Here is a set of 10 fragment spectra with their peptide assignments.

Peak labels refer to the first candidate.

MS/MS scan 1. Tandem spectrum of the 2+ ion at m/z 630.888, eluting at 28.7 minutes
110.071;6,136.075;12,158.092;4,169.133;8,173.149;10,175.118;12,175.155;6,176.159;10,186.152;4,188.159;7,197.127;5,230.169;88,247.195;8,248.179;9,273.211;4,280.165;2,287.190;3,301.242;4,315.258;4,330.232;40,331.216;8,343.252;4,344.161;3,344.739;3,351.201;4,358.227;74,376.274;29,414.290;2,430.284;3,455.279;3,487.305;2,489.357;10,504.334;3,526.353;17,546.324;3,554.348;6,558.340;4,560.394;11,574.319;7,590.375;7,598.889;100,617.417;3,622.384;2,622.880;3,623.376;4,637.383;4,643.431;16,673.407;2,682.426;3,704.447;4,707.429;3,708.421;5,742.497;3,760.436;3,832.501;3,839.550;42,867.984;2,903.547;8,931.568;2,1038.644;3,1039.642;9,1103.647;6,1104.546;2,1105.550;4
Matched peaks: 598.889: p-CH4SO^2, 230.169: whole tag, 358.227: b1, 839.550: y6-CH4SO, 330.232: a1, 376.274: y1, 526.353: a3, 643.431: y4-CH4SO, 560.394: y3, 489.357: y2, 903.547: y6, 554.348: b3, 708.421: b5-CH4SO, 637.383: b4-CH4SO, 455.279: b2, 707.429: y4, 742.497: y5-CH4SO, 344.161: internal PVM[+15.9949]
Suggested sequence: [+229.1629]-QPVM[+15.9949]AIK[+229.1629], secure
Intensity explained: 67%
Bonds covered: 6 of 6
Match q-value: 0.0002
Residues the ladder does not order: none

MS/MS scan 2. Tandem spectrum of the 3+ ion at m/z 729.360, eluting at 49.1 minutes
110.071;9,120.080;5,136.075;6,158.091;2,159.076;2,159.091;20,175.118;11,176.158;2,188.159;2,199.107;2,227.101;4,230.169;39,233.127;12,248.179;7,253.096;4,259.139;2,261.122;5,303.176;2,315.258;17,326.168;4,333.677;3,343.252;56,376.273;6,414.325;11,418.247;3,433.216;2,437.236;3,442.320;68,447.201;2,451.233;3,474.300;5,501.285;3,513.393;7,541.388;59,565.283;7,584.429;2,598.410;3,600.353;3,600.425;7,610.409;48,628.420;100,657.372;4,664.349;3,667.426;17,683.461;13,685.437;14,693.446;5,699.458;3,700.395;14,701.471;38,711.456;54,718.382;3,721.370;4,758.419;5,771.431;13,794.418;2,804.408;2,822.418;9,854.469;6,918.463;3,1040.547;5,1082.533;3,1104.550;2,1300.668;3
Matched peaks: 230.169: whole tag, 159.091: immonium W, 700.395: y6, 771.431: y7, 175.118: y1, 822.418: b6, 565.283: b3, 136.075: immonium Y, 854.469: y8-CH4SO, 1040.547: y9-CH4SO, 474.300: y4, 758.419: b6-CH4SO, 657.372: b5-CH4SO, 721.370: b5, 664.349: b4, 501.285: b3-CH4SO, 918.463: y8, 418.247: b2, 1300.668: y11-CH4SO, 600.353: b4-CH4SO, 1082.533: b8, 794.418: a6, 1104.550: y9, 804.408: b6-H2O, 158.091: y1-NH3, 259.139: y2-NH3
Suggested sequence: [+229.1629]-STM[+15.9949]VGTPYWM[+15.9949]APEVVTR, probable
Intensity explained: 23%
Bonds covered: 11 of 16
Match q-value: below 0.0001
Residues the ladder does not order: S1-T2, P7-Y8, P12-E13, V14-T16

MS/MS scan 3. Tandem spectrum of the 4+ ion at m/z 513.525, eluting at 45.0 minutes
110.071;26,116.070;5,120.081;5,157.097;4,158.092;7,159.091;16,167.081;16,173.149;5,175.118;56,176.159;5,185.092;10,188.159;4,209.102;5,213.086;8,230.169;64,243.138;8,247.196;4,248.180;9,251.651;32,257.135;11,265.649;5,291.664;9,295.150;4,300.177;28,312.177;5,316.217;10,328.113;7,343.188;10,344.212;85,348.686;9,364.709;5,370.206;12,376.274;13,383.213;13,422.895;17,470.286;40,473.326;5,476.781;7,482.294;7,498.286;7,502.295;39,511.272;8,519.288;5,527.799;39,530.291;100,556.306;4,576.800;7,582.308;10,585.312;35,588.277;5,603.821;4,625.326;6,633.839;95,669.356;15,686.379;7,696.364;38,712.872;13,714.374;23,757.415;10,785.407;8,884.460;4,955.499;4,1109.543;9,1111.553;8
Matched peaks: 530.291: b2, 633.839: y9^2, 344.212: b1, 230.169: whole tag, 175.118: y1, 470.286: y6^2, 527.799: y7^2, 502.295: a2, 696.364: b4-H2O, 585.312: y8^2, 110.071: immonium H, 714.374: b4, 422.895: y9^3, 159.091: immonium W, 167.081: internal PS-H2O, 669.356: y10^2, 383.213: y3, 712.872: y11^2, 316.217: a1, 757.415: a5, 185.092: internal PS, 582.308: y5, 511.272: y4, 785.407: b5, 213.086: internal PD, 328.113: internal PDD, 576.800: y8-NH3^2, 158.092: y1-NH3, 686.379: a4, 625.326: y9-NH3^2, 519.288: y7-NH3^2, 312.177: y2, 209.102: internal AH, 295.150: y2-NH3, 157.097: internal PS-CO, 884.460: internal PDDK[+229.1629]AQ
Suggested sequence: [+229.1629]-NWPSAPDDK[+229.1629]AQAHR, secure
Intensity explained: 78%
Bonds covered: 13 of 13
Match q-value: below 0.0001
Residues the ladder does not order: none

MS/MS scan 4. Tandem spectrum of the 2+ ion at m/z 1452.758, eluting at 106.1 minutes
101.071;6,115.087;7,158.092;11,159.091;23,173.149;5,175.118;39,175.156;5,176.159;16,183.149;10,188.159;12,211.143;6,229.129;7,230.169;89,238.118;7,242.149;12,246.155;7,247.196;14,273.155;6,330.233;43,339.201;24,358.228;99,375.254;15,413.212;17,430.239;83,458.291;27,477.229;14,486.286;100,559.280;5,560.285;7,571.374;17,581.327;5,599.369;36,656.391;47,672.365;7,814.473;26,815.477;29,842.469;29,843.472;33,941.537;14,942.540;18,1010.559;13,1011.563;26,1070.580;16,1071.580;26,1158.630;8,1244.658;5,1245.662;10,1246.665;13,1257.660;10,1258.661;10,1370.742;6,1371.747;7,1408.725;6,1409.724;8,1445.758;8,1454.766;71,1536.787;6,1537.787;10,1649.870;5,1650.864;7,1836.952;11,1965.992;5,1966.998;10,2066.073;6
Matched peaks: 486.286: b2, 358.228: b1, 230.169: whole tag, 430.239: y4, 656.391: b4, 330.233: a1, 175.118: y1, 599.369: b3, 842.469: b5, 458.291: a2, 814.473: a5, 339.201: internal PLQ, 159.091: immonium W, 571.374: a3, 413.212: y4-NH3, 1070.580: b7, 941.537: b6, 1010.559: y9, 242.149: internal QL, 158.092: y1-NH3, 183.149: internal PL-CO, 246.155: y2, 672.365: y6, 229.129: y2-NH3, 211.143: internal PL, 101.071: immonium Q, 559.280: y5, 1244.658: y11, 581.327: internal PLQLE
Suggested sequence: [+229.1629]-QQLGWVEWLQYSFPLQLEPSAR, secure
Intensity explained: 64%
Bonds covered: 14 of 21
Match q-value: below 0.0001
Residues the ladder does not order: W8-Y11, S12-F13, P14-Q16, P19-S20

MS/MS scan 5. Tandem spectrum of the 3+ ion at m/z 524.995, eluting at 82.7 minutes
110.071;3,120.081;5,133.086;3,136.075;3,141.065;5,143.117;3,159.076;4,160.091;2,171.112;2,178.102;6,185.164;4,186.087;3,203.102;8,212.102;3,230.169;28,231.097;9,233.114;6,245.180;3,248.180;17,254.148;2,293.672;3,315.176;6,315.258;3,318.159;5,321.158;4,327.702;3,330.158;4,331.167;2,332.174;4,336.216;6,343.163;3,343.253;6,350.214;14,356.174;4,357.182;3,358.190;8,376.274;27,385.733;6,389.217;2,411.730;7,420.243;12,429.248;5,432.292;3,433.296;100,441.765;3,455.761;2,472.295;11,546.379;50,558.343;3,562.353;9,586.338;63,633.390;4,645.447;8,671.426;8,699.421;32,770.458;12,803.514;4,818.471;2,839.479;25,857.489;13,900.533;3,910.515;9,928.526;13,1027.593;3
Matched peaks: 433.296: y2, 586.338: b3, 546.379: y3, 699.421: b4, 230.169: whole tag, 376.274: y1, 839.479: b6-H2O, 928.526: b7, 857.489: b6, 770.458: b5, 472.295: b2, 910.515: b7-H2O, 671.426: a4, 645.447: y4, 343.253: b1, 141.065: internal AS-H2O, 159.076: internal AS, 803.514: y6, 315.258: a1, 143.117: internal AV-CO, 1027.593: b8, 558.343: a3, 900.533: a7, 171.112: internal AV
Suggested sequence: [+229.1629]-IENIASAVLGK[+229.1629], secure
Intensity explained: 68%
Bonds covered: 10 of 10
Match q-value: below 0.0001
Residues the ladder does not order: none

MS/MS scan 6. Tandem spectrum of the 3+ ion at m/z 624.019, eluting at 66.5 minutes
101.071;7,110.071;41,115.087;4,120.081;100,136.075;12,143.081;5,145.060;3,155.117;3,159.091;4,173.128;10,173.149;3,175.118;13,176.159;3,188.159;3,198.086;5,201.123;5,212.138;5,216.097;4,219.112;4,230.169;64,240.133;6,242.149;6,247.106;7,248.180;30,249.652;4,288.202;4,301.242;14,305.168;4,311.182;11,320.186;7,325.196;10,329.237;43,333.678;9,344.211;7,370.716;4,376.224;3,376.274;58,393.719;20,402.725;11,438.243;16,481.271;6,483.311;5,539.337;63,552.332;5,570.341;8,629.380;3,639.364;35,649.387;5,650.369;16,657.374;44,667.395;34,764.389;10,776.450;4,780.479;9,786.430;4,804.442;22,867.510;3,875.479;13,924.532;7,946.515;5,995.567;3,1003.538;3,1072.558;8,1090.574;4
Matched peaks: 120.081: immonium F, 230.169: whole tag, 539.337: y2, 376.274: y1, 657.374: b5, 329.237: b1, 639.364: b5-H2O, 667.395: y3, 804.442: b6, 650.369: y3-NH3, 301.242: a1, 875.479: b7, 136.075: immonium Y, 173.128: internal SL-CO, 780.479: y4, 1072.558: b10-H2O, 570.341: b4, 924.532: y6, 101.071: immonium Q, 242.149: internal LQ, 483.311: b3, 198.086: internal AGS-H2O, 143.081: internal AA, 946.515: b8, 201.123: internal SL, 649.387: y3-H2O, 552.332: b4-H2O, 786.430: b6-H2O, 115.087: internal AA-CO, 216.097: internal AGS, 776.450: a6, 219.112: internal FA, 1090.574: b10, 995.567: y7, 145.060: internal GS, 629.380: a5, 1003.538: b9, 867.510: y5
Suggested sequence: [+229.1629]-VPGSSFAAGSLQYK[+229.1629], secure
Intensity explained: 72%
Bonds covered: 12 of 13
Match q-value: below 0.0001
Residues the ladder does not order: P2-G3

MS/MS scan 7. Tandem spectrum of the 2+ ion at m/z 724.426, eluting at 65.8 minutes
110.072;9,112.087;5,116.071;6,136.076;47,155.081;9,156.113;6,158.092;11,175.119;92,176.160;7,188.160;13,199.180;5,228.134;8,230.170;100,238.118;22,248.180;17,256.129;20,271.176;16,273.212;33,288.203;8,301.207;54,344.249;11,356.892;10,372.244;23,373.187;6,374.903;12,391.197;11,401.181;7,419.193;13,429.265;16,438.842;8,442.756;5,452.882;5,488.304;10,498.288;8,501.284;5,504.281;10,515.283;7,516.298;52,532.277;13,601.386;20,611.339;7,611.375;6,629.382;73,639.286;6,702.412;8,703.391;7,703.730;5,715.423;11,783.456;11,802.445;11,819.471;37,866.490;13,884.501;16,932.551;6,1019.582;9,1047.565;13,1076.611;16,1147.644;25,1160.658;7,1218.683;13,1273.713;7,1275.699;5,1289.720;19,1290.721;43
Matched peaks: 230.170: whole tag, 175.119: y1, 629.382: b5, 301.207: b1, 516.298: b4, 136.076: immonium Y, 819.471: y7, 273.212: a1, 1147.644: y11, 372.244: b2, 238.118: internal PGT-H2O, 256.129: internal PGT, 601.386: a5, 271.176: y2-NH3, 884.501: b8, 1076.611: y10, 429.265: b3, 866.490: b8-H2O, 532.277: internal PGTYI, 1047.565: b9, 419.193: internal PGTY, 802.445: y7-NH3, 783.456: b7, 158.092: y1-NH3, 344.249: a2, 715.423: p-H2O^2, 488.304: a4, 1019.582: y9, 155.081: internal PG, 498.288: b4-H2O, 288.203: y2, 1160.658: b10, 932.551: y8, 611.375: b5-H2O, 112.087: immonium R-NH3
Suggested sequence: [+229.1629]-AAGSLPGTYILR, secure
Intensity explained: 75%
Bonds covered: 10 of 11
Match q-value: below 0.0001
Residues the ladder does not order: P6-G7

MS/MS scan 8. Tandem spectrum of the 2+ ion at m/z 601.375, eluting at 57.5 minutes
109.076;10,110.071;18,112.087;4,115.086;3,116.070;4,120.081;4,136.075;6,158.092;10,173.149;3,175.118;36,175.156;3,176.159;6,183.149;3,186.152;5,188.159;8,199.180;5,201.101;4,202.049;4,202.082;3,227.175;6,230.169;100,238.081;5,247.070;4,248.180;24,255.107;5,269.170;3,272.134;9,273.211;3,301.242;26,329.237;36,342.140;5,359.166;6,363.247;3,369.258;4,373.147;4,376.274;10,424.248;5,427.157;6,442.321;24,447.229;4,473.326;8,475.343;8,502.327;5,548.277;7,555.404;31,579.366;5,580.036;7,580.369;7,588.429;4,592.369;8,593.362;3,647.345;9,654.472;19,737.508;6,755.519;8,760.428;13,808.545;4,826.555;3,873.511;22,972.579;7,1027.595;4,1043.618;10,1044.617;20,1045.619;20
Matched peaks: 230.169: whole tag, 175.118: y1, 329.237: b1, 555.404: b3, 301.242: a1, 442.321: b2, 873.511: y8, 654.472: b4, 760.428: y7, 158.092: y1-NH3, 647.345: y6, 272.134: y2-NH3, 592.369: p-H2O^2, 755.519: b5, 548.277: y5, 227.175: internal LL, 737.508: b5-H2O, 359.166: y3-NH3, 199.180: internal LL-CO, 112.087: immonium R-NH3, 447.229: y4, 808.545: b6-H2O, 826.555: b6, 202.082: internal SN
Suggested sequence: [+229.1629]-VLLVTASNR, secure
Intensity explained: 59%
Bonds covered: 7 of 8
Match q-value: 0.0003
Residues the ladder does not order: S7-N8

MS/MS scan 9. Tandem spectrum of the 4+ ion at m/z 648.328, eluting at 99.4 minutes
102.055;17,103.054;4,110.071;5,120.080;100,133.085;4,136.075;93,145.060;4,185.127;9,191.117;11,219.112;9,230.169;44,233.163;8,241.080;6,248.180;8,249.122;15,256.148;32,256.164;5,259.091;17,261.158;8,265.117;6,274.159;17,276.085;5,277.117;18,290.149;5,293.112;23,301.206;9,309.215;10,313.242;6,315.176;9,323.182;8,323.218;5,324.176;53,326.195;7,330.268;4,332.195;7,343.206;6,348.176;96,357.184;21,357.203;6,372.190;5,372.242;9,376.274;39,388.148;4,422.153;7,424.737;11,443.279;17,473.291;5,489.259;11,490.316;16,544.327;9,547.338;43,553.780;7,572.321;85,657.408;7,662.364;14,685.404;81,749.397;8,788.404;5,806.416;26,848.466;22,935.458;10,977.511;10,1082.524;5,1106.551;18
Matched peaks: 120.080: immonium F, 136.075: immonium Y, 572.321: b4, 685.404: b5, 230.169: whole tag, 547.338: y3, 376.274: y1, 806.416: y6, 293.112: internal YE, 848.466: b6, 1106.551: b8, 277.117: internal EF, 259.091: internal EE, 102.055: immonium E, 443.279: b3, 490.316: y2, 249.122: internal EF-CO, 662.364: y4, 191.117: internal AF-CO, 977.511: b7, 935.458: y7, 219.112: internal AF, 185.127: internal LA, 372.242: b2, 301.206: b1, 544.327: a4, 749.397: y5, 261.158: internal FL, 233.163: internal FL-CO, 332.195: internal FLA, 657.408: a5, 422.153: internal YEE, 265.117: internal YE-CO, 241.080: internal EE-H2O, 290.149: internal AAF, 256.164: internal LAA, 473.291: y2-NH3, 1082.524: y8, 788.404: y6-H2O, 145.060: internal GS
Suggested sequence: [+229.1629]-AAAEIYEEFLAAFEGSDGNK[+229.1629], secure
Intensity explained: 71%
Bonds covered: 16 of 19
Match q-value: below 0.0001
Residues the ladder does not order: F9-A12

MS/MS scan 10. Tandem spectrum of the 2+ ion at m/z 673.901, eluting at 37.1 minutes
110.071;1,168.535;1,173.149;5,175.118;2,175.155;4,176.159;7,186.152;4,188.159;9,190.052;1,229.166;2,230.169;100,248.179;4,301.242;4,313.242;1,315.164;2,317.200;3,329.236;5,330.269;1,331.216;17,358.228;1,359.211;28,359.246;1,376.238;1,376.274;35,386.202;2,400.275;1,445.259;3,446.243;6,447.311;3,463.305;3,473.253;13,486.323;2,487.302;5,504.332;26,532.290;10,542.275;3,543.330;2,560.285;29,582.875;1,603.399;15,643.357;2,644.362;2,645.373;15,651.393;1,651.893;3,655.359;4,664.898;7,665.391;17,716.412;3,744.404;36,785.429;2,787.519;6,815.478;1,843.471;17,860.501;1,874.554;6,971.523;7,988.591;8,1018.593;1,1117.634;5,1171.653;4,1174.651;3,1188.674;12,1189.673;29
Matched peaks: 230.169: whole tag, 744.404: b5, 376.274: y1, 560.285: b3, 359.211: b1, 504.332: y2, 665.391: p-NH3^2, 331.216: a1, 843.471: b6, 603.399: y3, 473.253: b2, 532.290: a3, 988.591: y7, 664.898: p-H2O^2, 971.523: b7, 874.554: y6, 787.519: y5, 487.302: y2-NH3, 655.359: b4-H2O, 716.412: a5, 445.259: a2, 542.275: b3-H2O, 315.164: internal NSI, 386.202: internal NSIA, 486.323: y2-H2O, 815.478: a6, 359.246: y1-NH3
Suggested sequence: [+229.1629]-ENSIAVQK[+229.1629], secure
Intensity explained: 72%
Bonds covered: 6 of 7
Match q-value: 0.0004
Residues the ladder does not order: I4-A5

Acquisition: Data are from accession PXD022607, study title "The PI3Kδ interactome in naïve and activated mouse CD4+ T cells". The sample analysed here came from Mus musculus. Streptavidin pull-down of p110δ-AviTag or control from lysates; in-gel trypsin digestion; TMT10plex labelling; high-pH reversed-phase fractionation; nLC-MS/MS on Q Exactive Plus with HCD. Proteins were proteolysed with trypsin. Note that the data were acquired on Q Exactive Plus with HCD fragmentation.